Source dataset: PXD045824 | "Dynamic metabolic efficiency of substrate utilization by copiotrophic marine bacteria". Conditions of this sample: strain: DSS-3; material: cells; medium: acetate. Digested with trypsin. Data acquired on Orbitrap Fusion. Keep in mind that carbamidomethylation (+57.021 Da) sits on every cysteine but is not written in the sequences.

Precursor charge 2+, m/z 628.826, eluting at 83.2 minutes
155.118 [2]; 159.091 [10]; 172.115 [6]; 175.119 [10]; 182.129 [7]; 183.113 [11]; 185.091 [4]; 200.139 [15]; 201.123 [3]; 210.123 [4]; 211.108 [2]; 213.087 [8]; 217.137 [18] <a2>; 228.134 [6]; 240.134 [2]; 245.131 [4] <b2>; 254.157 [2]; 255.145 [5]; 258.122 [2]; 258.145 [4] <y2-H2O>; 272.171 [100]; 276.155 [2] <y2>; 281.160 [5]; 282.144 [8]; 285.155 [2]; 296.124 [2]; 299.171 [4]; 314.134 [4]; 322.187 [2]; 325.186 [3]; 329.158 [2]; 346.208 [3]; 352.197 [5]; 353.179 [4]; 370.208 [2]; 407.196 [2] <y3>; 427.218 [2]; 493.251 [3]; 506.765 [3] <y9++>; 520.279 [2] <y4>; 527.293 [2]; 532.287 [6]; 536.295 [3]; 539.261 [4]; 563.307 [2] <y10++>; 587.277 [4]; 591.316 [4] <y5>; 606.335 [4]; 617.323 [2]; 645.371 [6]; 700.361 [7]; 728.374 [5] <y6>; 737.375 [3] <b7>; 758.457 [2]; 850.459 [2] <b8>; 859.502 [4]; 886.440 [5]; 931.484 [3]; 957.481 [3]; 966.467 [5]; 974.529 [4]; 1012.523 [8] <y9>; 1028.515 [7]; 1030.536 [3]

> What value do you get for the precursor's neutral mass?
Multiplying (m/z − 1.00728) by 2 gives a neutral mass of 1255.637 Da.

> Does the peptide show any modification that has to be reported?
No reportable modification.

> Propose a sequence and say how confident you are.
{"MLGNLHALMEK": "high"}
Apparently also in the isolation window: QVAAWLEADPR (2+), giving y1 175.119, b2 228.134, y2 272.171, b3 299.171, b4 370.208, y5 587.277, y6 700.361, y7 886.440, y8 957.481, y9 1028.515